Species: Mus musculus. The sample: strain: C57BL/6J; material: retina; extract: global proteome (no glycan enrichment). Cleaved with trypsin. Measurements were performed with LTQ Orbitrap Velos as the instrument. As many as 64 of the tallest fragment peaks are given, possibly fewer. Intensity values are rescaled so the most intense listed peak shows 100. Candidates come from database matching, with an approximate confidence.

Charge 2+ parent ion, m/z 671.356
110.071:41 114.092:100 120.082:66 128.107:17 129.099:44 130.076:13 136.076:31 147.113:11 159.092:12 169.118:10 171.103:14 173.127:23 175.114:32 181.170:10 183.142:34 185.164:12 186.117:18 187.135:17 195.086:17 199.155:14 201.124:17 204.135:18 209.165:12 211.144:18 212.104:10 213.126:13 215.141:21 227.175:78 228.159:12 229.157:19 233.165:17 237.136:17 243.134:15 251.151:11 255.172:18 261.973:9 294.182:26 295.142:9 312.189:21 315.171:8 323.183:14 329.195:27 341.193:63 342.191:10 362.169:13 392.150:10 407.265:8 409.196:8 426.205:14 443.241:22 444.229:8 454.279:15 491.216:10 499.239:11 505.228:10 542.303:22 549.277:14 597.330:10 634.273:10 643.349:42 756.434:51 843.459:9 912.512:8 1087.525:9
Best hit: [Acetyl]-VLEDSVLGPWGK (45%) / anything else (55%)
Marked peaks:
114.09 → a1
227.18 → a2
756.43 → y7
329.20 → y6++
255.17 → b2
204.14 → y2
159.09 → W immonium
499.24 → b4
147.11 → y1
1087.53 → y10
843.46 → y8